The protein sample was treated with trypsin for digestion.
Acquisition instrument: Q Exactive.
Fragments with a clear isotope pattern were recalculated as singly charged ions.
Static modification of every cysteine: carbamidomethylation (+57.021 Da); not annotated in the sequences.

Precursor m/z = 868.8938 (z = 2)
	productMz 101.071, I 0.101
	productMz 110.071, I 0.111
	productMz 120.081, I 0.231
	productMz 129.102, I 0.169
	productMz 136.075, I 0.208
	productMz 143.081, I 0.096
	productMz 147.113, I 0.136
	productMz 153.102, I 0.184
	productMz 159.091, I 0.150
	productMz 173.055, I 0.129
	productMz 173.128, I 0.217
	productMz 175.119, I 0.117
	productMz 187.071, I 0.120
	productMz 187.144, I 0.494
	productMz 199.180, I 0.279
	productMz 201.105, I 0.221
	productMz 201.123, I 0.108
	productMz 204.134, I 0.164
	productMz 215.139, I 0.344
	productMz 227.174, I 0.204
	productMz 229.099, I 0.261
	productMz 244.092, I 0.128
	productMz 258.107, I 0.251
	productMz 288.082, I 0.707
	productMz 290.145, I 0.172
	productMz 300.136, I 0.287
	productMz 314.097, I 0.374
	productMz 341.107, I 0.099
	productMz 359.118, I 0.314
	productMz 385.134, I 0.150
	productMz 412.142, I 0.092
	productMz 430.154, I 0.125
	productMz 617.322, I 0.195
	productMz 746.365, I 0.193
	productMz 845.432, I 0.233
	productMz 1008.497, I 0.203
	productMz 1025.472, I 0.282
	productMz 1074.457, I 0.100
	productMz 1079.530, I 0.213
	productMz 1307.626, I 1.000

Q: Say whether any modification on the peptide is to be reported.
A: No, none to report.

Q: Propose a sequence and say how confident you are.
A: DGDAAPMAYVELVDRD [0.99]

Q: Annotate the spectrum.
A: 136.075 immonium Y; 143.081 int. AA; 173.055 b2; 187.071 int. DA; 201.105 int. PM-CO; 229.099 int. PM; 244.092 int. GDA; 258.107 int. DAA; 288.082 b3; 290.145 y2; 300.136 int. APM; 341.107 b4-H2O; 359.118 b4; 412.142 b5-H2O; 430.154 b5; 617.322 y5; 746.365 y6; 845.432 y7; 1008.497 y8; 1079.530 y9; 1307.626 y11

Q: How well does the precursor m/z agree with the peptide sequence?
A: theoretical_mz=868.8934; error=+0.4 ppm.

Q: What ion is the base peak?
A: m/z 1307.626 is due to y11, that is, the last 11 residues (PMAYVELVDRD), charge 1+.

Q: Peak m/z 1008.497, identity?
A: The annotation at m/z 1008.497 is y8, which stands for the last 8 residues (YVELVDRD), charge 1+.